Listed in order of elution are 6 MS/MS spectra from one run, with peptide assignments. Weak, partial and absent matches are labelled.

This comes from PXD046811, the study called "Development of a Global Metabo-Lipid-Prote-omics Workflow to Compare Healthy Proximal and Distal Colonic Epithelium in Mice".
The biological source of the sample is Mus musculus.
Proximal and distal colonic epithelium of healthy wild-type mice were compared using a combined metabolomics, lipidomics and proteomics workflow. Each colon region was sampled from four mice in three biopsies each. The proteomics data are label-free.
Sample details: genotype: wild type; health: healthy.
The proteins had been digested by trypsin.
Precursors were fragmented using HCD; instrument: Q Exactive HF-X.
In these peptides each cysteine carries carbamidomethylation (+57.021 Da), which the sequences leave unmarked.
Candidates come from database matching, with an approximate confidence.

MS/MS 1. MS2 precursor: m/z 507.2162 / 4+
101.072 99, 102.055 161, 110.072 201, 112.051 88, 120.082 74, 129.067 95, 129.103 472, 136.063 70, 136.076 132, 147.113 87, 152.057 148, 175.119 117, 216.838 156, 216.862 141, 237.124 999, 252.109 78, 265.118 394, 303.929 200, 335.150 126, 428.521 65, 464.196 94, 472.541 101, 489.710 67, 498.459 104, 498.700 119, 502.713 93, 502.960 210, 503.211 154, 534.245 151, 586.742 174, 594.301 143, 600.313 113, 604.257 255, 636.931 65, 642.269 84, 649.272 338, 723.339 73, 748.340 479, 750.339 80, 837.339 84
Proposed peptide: TNHEEDKMRYEEECR
Confidence: 0.99
Alternative assignments: nothing close
Mods: only the fixed ones
Monoisotopic mass: 2024.8316 Da
Backbone bonds with an ion: 8 of 14
Species: Mus musculus
Annotation:
E immonium 102.055
H immonium 110.072
Y immonium 136.076
y1 175.119
y2 335.150
y3 464.196
y10+++ 472.541
parent-H2O++++ 502.713
parent-NH3++++ 502.960
parent-NH3++++ 13C 503.211
y8++ 586.742
y13+++ 604.257
y14+++ 642.269
y12++ 837.339

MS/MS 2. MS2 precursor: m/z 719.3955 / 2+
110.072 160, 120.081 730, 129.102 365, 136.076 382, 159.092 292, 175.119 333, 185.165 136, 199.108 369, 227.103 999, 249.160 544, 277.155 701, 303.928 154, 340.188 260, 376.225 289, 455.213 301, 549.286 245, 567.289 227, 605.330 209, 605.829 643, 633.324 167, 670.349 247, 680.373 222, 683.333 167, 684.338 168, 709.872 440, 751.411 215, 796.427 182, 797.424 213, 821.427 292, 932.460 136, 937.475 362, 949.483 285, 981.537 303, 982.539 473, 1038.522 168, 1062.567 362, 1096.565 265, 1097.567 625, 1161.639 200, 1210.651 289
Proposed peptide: LYVIQTLEETTK
Confidence: 0.90
Alternative assignments: nothing close
Mods: none
Monoisotopic mass: 1436.7763 Da
Backbone bonds with an ion: 4 of 11
Species: Mus musculus
Annotation:
y1-H2O 129.102
Y immonium 136.076
a2 249.160
b2 277.155
b3 376.225
y7 821.427
y8-NH3 932.460
y8 949.483
y9 1062.567
y10 1161.639
Probably mixed in: KLQWMAGGTFTGEALQYTR (3+), giving y1 175.119, y4 567.289, y5 680.373, y6 751.411, y8 937.475, y9 1038.522

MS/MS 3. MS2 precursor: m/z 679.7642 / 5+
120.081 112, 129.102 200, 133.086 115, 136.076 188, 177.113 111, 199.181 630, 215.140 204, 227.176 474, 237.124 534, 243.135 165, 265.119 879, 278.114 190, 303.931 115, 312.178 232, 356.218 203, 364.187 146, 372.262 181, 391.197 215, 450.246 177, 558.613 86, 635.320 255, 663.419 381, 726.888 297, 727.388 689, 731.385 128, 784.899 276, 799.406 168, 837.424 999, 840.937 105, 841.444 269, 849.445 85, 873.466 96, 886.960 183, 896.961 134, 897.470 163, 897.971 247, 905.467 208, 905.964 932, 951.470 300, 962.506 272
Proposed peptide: YNILPVADGKAPFALQVNTLPLNFDKAGDHR
Confidence: 0.60
Alternative assignments: nothing close
Annotation:
F immonium 120.081
Y immonium 136.076
b2 278.114
y2 312.178
b3 391.197
y11++ 635.320
y14++ 799.406
b16-NH3++ 841.444

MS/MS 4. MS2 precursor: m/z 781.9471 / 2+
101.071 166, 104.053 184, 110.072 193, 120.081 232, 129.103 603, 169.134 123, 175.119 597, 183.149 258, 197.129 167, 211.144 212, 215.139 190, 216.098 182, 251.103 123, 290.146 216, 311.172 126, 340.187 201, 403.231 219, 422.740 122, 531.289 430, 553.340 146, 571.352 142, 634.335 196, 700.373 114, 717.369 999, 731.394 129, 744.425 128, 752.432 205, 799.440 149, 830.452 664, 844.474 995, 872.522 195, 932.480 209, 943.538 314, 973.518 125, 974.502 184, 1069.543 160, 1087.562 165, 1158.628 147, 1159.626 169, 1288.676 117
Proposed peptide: SYVDLLKLEDVLR
Confidence: 0.90
Alternative assignments: nothing close
Mods: none
Monoisotopic mass: 1561.8716 Da
Backbone bonds with an ion: 4 of 12
Species: Mus musculus
Annotation:
y1 175.119
b2 251.103
y6 744.425
y7 872.522

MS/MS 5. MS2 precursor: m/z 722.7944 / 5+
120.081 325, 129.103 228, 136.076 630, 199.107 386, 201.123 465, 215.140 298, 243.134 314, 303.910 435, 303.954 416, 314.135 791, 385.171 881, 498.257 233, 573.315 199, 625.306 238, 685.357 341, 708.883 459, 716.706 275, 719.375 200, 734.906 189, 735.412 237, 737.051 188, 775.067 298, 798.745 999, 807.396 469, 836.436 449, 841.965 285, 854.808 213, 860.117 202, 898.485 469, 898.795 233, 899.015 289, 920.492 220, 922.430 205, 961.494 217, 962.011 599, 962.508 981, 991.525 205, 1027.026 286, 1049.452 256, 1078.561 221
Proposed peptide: DLGDKGVISYTEYLFLLTILTKPHSGFHVAFK
Confidence: 0.60
Alternative assignments: nothing close
Annotation:
F immonium 120.081
y1-H2O 129.103
Y immonium 136.076
y5+++ 201.123
b7 685.357
parent-NH3^5 719.375
y13++ 734.906
y13++ 13C 735.412
y15++ 841.965
y22+++ 854.808

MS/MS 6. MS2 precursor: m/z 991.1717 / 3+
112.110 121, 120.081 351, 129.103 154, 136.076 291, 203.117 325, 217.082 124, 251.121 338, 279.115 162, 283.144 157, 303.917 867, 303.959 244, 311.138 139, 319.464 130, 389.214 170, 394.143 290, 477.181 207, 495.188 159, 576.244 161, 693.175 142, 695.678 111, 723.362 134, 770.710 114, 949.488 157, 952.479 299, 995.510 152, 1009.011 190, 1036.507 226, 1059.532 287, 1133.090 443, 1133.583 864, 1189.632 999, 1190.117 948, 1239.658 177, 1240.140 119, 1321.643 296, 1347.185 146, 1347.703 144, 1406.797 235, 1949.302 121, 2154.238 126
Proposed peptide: FMDTVIFTLYNYASNQREEYLLLK
Confidence: 0.90
Alternative assignments: nothing close
Mods: none
Monoisotopic mass: 2970.4837 Da
Backbone bonds with an ion: 8 of 23
Species: Mus musculus
Annotation:
F immonium 120.081
y1-H2O 129.103
Y immonium 136.076
a2 251.121
b2 279.115
b3 394.143
b4-H2O 477.181
b4 495.188
b5-H2O 576.244
y15++ 952.479
y16++ 1009.011
y17++ 1059.532
y18++ 1133.090
y18++ 13C 1133.583
y19++ 1189.632
y22++ 1347.185